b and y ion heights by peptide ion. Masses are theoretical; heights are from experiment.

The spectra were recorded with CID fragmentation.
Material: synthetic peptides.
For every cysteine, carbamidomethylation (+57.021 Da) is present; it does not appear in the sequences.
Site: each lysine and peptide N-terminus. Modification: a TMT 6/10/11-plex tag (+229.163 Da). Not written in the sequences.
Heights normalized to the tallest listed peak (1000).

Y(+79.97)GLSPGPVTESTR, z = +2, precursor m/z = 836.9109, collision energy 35
276.17 <20> = y(2)
363.20 <150> = y(3)
473.20 <90> = b(1)
492.24 <70> = y(4)
530.22 <60> = b(2)
593.29 <160> = y(5)
643.31 <240> = b(3)
692.36 <10> = y(6)
730.34 <290> = b(4)
789.41 <260> = y(7)
827.39 <440> = b(5)
846.43 <160> = y(8)
884.41 <160> = b(6)
943.48 <1000> = y(9)
1030.52 <300> = y(10)
1080.53 <190> = b(8)
1143.60 <40> = y(11)
1200.62 <140> = y(12)
1310.62 <110> = b(10)
1397.66 <10> = b(11)
1498.70 <30> = b(12)

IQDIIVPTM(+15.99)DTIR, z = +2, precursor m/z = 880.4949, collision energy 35
389.25 <91> = y(3)
471.31 <91> = b(2)
586.34 <1000> = b(3)
699.42 <273> = b(4)
812.51 <364> = b(5)
849.41 <818> = y(7)
911.58 <545> = b(6)
948.48 <182> = y(8)
1061.57 <182> = y(9)
1174.65 <364> = y(10)

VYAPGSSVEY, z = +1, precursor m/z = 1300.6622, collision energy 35
410.19 <30> = y(3)
492.30 <400> = b(2)
563.34 <900> = b(3)
660.39 <30> = b(4)
717.41 <80> = b(5)
738.33 <760> = y(7)
804.45 <190> = b(6)
809.37 <160> = y(8)
891.48 <310> = b(7)
972.43 <280> = y(9)
990.55 <430> = b(8)
1119.59 <1000> = b(9)

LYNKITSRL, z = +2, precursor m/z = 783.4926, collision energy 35
288.20 <10> = y(2)
343.25 <220> = b(1)
375.24 <50> = y(3)
473.82 <20> = y(6)^2
476.28 <120> = y(4)
489.31 <70> = b(4)^2
506.32 <120> = b(2)
530.84 <30> = y(7)^2
545.85 <90> = b(5)^2
589.37 <110> = y(5)
596.38 <150> = b(6)^2
612.37 <110> = y(8)^2
620.36 <70> = b(3)
639.89 <100> = b(7)^2
717.95 <1000> = b(8)^2
946.62 <80> = y(6)
977.62 <140> = b(4)
1060.67 <160> = y(7)
1090.70 <110> = b(5)
1191.75 <40> = b(6)
1223.73 <430> = y(8)
1278.78 <60> = b(7)

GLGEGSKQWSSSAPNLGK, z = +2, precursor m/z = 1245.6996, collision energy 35
376.28 <50> = y(1)
400.28 <10> = b(2)
433.30 <150> = y(2)
457.30 <40> = b(3)
546.38 <140> = y(3)
586.34 <130> = b(4)
643.36 <50> = b(5)
660.42 <40> = y(4)
702.38 <20> = y(11)^2
730.39 <20> = b(6)
757.48 <1000> = y(5)
788.43 <20> = b(11)^2
828.51 <180> = y(6)
831.95 <30> = b(12)^2
867.46 <60> = b(13)^2
881.01 <50> = y(12)^2
915.55 <170> = y(7)
953.03 <340> = y(14)^2
973.01 <40> = b(15)^2
1002.58 <200> = y(8)
1017.55 <40> = y(15)^2
1029.55 <160> = b(16)^2
1046.07 <90> = y(16)^2
1058.07 <140> = b(17)^2
1087.65 <210> = b(7)
1089.61 <350> = y(9)
1102.61 <150> = y(17)^2
1215.71 <350> = b(8)
1275.69 <160> = y(10)
1401.79 <340> = b(9)
1403.75 <130> = y(11)
1488.82 <170> = b(10)
1575.85 <150> = b(11)
1662.89 <260> = b(12)
1733.92 <760> = b(13)
1761.01 <30> = y(12)
1830.97 <30> = b(14)
1848.04 <30> = y(13)
1905.06 <160> = y(14)
1945.02 <90> = b(15)

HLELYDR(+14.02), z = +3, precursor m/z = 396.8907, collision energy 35
184.12 <20> = b(1)^2
189.13 <100> = y(1)
234.12 <40> = y(3)^2
240.66 <110> = b(2)^2
304.16 <140> = y(2)
305.18 <1000> = b(3)^2
361.72 <380> = b(4)^2
367.23 <500> = b(1)
411.72 <50> = y(6)^2
443.26 <10> = b(5)^2
467.22 <400> = y(3)
480.31 <140> = b(2)
500.77 <70> = b(6)^2
580.31 <400> = y(4)
609.36 <160> = b(3)
709.35 <50> = y(5)
722.44 <20> = b(4)